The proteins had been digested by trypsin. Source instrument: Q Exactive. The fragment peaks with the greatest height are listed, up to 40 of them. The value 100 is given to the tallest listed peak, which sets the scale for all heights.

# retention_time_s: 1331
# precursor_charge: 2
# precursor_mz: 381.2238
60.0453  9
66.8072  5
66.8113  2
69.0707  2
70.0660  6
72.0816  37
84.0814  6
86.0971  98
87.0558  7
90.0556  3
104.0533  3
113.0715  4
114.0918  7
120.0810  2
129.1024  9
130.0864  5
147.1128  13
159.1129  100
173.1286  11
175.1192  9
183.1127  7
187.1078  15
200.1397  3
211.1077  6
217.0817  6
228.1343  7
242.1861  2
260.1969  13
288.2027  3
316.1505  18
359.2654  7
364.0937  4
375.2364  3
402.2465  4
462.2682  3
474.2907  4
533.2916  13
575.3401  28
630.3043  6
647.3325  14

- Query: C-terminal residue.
  Lysine (K).

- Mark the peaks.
  a(1) (60.05), immonium V (72.08), immonium K-NH3 (84.08), immonium L/I (86.10), y(1)-H2O (129.10), y(1)-NH3 (130.09), y(1) (147.11), a(2) (159.11), b(2) (187.11), int. TD (217.08), y(2)-H2O (242.19), y(2) (260.20), int. VTD (316.15), y(3) (359.27), y(4) (474.29), y(5) (575.34)

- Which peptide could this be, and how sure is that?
  SVTDVLK
Chance of being right: 0.99

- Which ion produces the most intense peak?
  The ion a(2) accounts for m/z 159.1129: the first 2 residues (SV), charge 1+, minus CO.

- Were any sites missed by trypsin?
  No site was missed.

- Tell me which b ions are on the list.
  b2.

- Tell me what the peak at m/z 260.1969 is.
  m/z 260.1969 corresponds to y(2), i.e. the last 2 residues (LK), charge 1+.